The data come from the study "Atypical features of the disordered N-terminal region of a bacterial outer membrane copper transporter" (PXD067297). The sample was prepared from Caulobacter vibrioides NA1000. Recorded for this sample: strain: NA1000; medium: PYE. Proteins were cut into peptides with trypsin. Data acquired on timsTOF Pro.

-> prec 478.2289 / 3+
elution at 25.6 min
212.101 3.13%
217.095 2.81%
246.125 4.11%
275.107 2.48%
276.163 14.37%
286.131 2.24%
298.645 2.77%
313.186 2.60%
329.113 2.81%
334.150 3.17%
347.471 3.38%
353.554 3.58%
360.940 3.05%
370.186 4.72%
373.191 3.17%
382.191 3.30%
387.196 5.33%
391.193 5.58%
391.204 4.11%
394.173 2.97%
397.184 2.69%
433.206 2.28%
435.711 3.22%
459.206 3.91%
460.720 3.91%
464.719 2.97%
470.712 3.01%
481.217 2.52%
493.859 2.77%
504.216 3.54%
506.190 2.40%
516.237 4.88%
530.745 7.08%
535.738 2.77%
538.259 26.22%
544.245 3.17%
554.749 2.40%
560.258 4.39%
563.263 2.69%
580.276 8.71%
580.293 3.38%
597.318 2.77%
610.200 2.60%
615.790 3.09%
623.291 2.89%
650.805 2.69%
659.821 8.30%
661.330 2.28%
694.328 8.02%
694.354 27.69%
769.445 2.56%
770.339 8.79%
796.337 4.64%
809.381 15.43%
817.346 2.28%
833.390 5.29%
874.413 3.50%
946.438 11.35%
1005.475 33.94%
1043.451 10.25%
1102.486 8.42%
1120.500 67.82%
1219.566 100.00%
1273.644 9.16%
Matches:
  C[+57.0215]LVNHDGVFDTR [90%]
Chemical formula: C60H93N19O20S | Monoisotopic mass: 1431.6565 Da | Share of listed intensity explained: 27% | Bond coverage: 9 of 11 | Neutral mass: 1431.665 Da | Order taken from the database: C1-L2, T11-R12
Marked peaks:
212.101 3.13% [unknown]
217.095 2.81% [unknown]
246.125 4.11% [a2]
275.107 2.48% [unknown]
276.163 14.37% [y2]
286.131 2.24% [unknown]
298.645 2.77% [unknown]
313.186 2.60% [unknown]
329.113 2.81% [unknown]
334.150 3.17% [unknown]
347.471 3.38% [unknown]
353.554 3.58% [unknown]
360.940 3.05% [unknown]
370.186 4.72% [unknown]
373.191 3.17% [b3]
382.191 3.30% [unknown]
387.196 5.33% [unknown]
391.193 5.58% [y3]
391.204 4.11% [unknown]
394.173 2.97% [unknown]
397.184 2.69% [unknown]
433.206 2.28% [unknown]
435.711 3.22% [unknown]
459.206 3.91% [unknown]
460.720 3.91% [unknown]
464.719 2.97% [y8-H2O(2+)]
470.712 3.01% [unknown]
481.217 2.52% [unknown]
493.859 2.77% [unknown]
504.216 3.54% [unknown]
506.190 2.40% [unknown]
516.237 4.88% [unknown]
530.745 7.08% [y9(2+)]
535.738 2.77% [unknown]
538.259 26.22% [y4]
544.245 3.17% [unknown]
554.749 2.40% [unknown]
560.258 4.39% [unknown]
563.263 2.69% [unknown]
580.276 8.71% [y10(2+)]
580.293 3.38% [unknown]
597.318 2.77% [unknown]
610.200 2.60% [unknown]
615.790 3.09% [unknown]
623.291 2.89% [unknown]
650.805 2.69% [unknown]
659.821 8.30% [unknown]
661.330 2.28% [unknown]
694.328 8.02% [unknown]
694.354 27.69% [y6]
769.445 2.56% [unknown]
770.339 8.79% [unknown]
796.337 4.64% [b7]
809.381 15.43% [y7]
817.346 2.28% [unknown]
833.390 5.29% [unknown]
874.413 3.50% [unknown]
946.438 11.35% [y8]
1005.475 33.94% [unknown]
1043.451 10.25% [y9-NH3]
1102.486 8.42% [unknown]
1120.500 67.82% [unknown]
1219.566 100.00% [unknown]
1273.644 9.16% [unknown]